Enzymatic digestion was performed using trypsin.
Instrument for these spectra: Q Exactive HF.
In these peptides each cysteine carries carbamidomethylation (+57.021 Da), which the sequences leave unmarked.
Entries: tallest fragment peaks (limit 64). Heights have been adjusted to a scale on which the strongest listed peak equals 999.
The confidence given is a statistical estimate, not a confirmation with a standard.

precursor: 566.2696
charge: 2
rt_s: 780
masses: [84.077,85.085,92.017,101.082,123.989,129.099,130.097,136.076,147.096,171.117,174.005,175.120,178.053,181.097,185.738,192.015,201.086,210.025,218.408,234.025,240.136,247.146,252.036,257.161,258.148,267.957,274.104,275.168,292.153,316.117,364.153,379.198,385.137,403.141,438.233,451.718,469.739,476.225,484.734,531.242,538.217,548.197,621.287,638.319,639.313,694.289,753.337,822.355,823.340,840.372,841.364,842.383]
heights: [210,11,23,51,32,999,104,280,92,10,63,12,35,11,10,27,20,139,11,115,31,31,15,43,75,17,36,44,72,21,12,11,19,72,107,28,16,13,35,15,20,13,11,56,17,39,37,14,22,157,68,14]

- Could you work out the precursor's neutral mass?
  1130.525 Da; that is (m/z − 1.00728) times 2.

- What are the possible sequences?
  YKSDAEYQK
Probability correct: 99%
Other contenders: none in contention

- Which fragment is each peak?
  136.08 (Y immonium) | 257.16 (y2-H2O) | 258.15 (y2-NH3) | 274.10 (internal-SDA) | 275.17 (y2) | 379.20 (b3) | 438.23 (y3) | 476.23 (y8-NH3++) | 484.73 (y8++) | 621.29 (y5-NH3) | 638.32 (y5) | 753.34 (y6) | 822.36 (y7-H2O) | 823.34 (y7-NH3) | 840.37 (y7)

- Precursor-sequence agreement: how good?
  The deviation from the calculated m/z of 566.2695 is +0.2 ppm.